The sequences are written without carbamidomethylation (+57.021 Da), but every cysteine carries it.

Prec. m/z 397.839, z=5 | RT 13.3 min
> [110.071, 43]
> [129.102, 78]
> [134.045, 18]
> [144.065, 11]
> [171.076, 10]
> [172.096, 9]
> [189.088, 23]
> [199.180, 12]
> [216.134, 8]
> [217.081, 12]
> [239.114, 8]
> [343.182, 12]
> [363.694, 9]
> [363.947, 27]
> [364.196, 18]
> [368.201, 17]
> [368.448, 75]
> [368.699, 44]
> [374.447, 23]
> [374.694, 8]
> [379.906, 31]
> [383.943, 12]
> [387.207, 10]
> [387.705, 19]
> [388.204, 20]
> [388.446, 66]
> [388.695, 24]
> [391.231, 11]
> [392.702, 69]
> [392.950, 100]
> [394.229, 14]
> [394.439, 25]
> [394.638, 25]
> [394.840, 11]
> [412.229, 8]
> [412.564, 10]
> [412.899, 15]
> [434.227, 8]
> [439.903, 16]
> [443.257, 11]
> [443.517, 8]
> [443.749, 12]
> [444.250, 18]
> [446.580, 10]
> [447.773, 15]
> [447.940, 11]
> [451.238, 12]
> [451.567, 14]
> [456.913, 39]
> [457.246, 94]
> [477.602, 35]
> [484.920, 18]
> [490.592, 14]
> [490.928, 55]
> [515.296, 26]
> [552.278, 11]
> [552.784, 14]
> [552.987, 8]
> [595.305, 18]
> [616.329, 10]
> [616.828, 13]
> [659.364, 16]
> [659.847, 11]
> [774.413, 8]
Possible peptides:
- SKIIIIKKGHAKDSQRY, probability 0.90
Modified residues: none
Formula: C89H153N27O24
Intensity explained: 16%
Backbone bonds with an ion: 7 of 16
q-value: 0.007
Protein: Insulin-like growth factor-binding protein 3 (IGFBP3, P17936)
Protein's organism: Homo sapiens
Measured neutral mass: 1984.159 Da
Stretches of unproven order: S1-K2, K8-H10, A11-Y17
Ion assignments:
| m/z | ion |
|---|---|
| 110.07 | imm H |
| 216.13 | b2 |
| 394.44 | parent-NH3^5 |
| 394.64 | parent-NH3^5 isotope |
| 394.84 | parent-NH3^5 2nd isotope |
| 434.23 | y7++ |
| 439.90 | y11+++ |
| 477.60 | y12+++ |
| 515.30 | y13+++ |
| 552.99 | y14+++ |
| 595.31 | y10++ |
| 659.36 | y11++ |

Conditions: Source organism: Homo sapiens. Lysates: urea lysis, methanol/chloroform peptide extraction; supernatants acidified. Reduction/alkylation, Oasis HLB SPE. Nano-LC C18 (Poroshell 50 cm), 95 min gradient, Orbitrap Exploris 480 DDA, stepped HCD. Sample details: genotype: CPE knockout. Sample preparation did not include digestion with a protease. Recorded on Orbitrap Exploris 480.